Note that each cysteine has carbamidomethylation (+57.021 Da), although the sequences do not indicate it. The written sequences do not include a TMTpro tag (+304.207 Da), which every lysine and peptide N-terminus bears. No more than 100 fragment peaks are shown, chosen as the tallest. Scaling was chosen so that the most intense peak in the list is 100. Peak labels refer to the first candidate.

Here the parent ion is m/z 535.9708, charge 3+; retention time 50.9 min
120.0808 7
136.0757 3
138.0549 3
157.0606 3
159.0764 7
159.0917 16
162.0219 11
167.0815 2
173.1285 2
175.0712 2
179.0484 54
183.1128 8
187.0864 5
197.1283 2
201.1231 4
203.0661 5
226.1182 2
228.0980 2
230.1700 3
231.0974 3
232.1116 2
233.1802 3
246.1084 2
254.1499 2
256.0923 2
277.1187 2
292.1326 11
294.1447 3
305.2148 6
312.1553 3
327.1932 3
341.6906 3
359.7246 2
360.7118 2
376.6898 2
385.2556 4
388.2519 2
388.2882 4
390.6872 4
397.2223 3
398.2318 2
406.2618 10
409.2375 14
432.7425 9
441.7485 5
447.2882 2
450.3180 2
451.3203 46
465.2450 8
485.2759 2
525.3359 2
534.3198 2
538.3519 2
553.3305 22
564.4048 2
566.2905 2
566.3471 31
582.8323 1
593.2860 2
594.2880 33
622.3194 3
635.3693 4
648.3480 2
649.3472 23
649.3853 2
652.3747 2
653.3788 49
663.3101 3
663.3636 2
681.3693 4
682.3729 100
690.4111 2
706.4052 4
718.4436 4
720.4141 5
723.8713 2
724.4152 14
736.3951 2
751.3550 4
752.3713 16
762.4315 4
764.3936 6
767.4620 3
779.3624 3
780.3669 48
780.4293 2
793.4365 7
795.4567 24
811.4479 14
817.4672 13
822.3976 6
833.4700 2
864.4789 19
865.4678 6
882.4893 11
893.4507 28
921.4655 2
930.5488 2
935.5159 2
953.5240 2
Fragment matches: 451.3203 = y1 +K, 566.3471 = y2 +D, 653.3788 = y3 +S, 327.1932 = y3 2+, 724.4152 = y4 +A, 811.4479 = y5 +S, 406.2618 = b1 +T, 553.3305 = b2 +F, 682.3729 = b3 +E, 795.4567 = b4 +I, 882.4893 = b5 +S, 953.5240 = b6 +A, 635.3693 = y3-H2O, 706.4052 = y4-H2O, 793.4365 = y5-H2O, 397.2223 = y5-H2O 2+, 864.4789 = b5-H2O, 935.5159 = b6-H2O, 525.3359 = a2, 767.4620 = a4, 159.0764 = internal SA, 173.1285 = internal IS-CO, 175.0712 = internal SD-CO, 183.1128 = internal IS-H2O, 201.1231 = internal IS, 203.0661 = internal SD, 228.0980 = internal SAS-H2O, 246.1084 = internal SAS, 277.1187 = internal FE, 120.0808 = imm(F), 305.2148 = cleaved tag
Candidate: TFEISASDK [secure, 99%]
Precursor mass error: -0.1 ppm; Intensity explained: 49%; Backbone bonds with an ion: 8 of 8; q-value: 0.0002; Source protein: Switch-associated protein 70 (Swap70, Q6A028); Location: 283-291; Precursor neutral mass: 1604.891 Da

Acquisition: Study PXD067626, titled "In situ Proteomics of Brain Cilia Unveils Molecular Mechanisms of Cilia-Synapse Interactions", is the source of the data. Species: Mus musculus. Conditions of this sample: extract: streptavidin-enriched biotinylated proteins; fraction: fraction 5. Proteolysis was carried out with trypsin. MS/MS fragmentation: HCD.